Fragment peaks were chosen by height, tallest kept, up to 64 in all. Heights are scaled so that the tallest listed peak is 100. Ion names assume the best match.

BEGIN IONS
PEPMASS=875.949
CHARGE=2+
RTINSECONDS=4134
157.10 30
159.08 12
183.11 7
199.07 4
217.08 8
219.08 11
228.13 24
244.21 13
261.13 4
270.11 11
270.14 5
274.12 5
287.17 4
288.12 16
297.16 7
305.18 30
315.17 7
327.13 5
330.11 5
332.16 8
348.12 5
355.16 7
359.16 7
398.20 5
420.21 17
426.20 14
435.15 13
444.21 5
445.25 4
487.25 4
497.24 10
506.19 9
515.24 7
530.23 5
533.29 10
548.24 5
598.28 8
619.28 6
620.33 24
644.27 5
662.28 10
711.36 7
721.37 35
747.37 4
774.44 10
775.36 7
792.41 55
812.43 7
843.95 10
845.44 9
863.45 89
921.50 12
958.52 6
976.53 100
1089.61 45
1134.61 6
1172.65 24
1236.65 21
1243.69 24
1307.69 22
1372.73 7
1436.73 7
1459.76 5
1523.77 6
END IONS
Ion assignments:
ion	m/z
y3 +GTK	305.18
y4 +D	420.21
y5 +L	533.29
y6 +S	620.33
y7 +T	721.37
y8 +A	792.41
y9 +A	863.45
y10 +L	976.53
y11 +I	1089.61
y12 +M(+15.99)	1236.65
y13 +A	1307.69
y14 +E	1436.73
y15 +S	1523.77
b2 +GV	157.10
b3 +A	228.13
b4 +S	315.17
b5 +E	444.21
b6 +A	515.24
b7 +M(+15.99)	662.28
b8 +I	775.36
y3-H2O	287.17
y9-H2O	845.44
y10-H2O	958.52
y12-CH4SO	1172.65
y13-CH4SO	1243.69
y14-CH4SO	1372.73
y15-CH4SO	1459.76
b4-H2O	297.16
b5-H2O	426.20
b6-H2O	497.24
b7-CH4SO	598.28
b7-H2O	644.27
b8-CH4SO	711.36
a6	487.25
a8	747.37
p-CH4SO²⁺	843.95
AS internal	159.08
SE-H2O internal	199.07
SE internal	217.08
AM(+15.99) internal	219.08
M(+15.99)I internal	261.13
ASE-H2O internal	270.11
ASE internal	288.12
EAM(+15.99)-H2O internal	330.11
AM(+15.99)I internal	332.16
EAM(+15.99) internal	348.12
ASEA internal	359.16
SEAM(+15.99) internal	435.15
AM(+15.99)IL internal	445.25
Best hit: GVASEAM(+15.99)ILAATSLDGTK
ID confidence: 0.99
Mods: oxidation on M7; Formula: C73H127N19O28S; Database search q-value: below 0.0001; Precursor neutral mass: 1749.883 Da; Order not fixed by the main ion series: G1-V2, G16-K18

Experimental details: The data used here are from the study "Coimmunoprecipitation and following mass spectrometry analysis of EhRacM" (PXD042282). Species: Entamoeba histolytica HM-1:IMSS. Sample details: strain: HM-1:IMSS; material: trophozoites; genotype: HA-EhRacM overexpression; treatment: DSP crosslinking; medium: BIS medium; extract: anti-HA co-immunoprecipitation eluate. Digestion of the proteins employed trypsin. Instrument of acquisition: Orbitrap Fusion Lumos.